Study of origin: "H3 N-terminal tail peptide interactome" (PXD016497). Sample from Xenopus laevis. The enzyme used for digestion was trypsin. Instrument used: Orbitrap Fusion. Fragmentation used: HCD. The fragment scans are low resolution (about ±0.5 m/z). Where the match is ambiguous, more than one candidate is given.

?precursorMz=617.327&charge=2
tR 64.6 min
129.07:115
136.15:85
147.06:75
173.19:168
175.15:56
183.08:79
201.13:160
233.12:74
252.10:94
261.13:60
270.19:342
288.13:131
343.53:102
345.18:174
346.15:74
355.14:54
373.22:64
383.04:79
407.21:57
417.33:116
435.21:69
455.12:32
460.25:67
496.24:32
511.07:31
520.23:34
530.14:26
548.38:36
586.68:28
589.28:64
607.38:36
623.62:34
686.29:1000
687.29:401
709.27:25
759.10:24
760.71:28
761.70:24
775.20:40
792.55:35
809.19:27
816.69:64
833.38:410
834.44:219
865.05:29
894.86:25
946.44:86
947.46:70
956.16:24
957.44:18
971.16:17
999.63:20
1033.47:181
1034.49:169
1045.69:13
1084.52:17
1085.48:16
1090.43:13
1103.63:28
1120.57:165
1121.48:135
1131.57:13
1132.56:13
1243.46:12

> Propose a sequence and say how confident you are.
ISSLFPEDLGR [very high]

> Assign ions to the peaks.
686.29 = y6 | 833.38 = y7 | 687.29 = y6 iso1 | 270.19 = b3-H2O | 834.44 = y7 iso1 | 1033.47 = y9 | 345.18 = y3 | 173.19 = a2 | 1120.57 = y10 | 201.13 = b2 | 1121.48 = y10 iso1 | 288.13 = b3 | 417.33 = y7^2+ | 343.53 = y6^2+ | 946.44 = y8 | 183.08 = b2-H2O | 460.25 = y4 | 589.28 = y5 | 373.22 = a4 | 175.15 = y1 | 548.38 = b5 | 520.23 = a5

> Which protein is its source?
Alpha-1,4 glucan phosphorylase (pygl.L, A0A974C865), residues 415 to 425.

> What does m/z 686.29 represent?
The m/z 686.29 peak is y6, meaning the last 6 residues (PEDLGR), charge 1+.

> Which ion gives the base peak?
That peak, m/z 686.29, is y6: the last 6 residues (PEDLGR), charge 1+.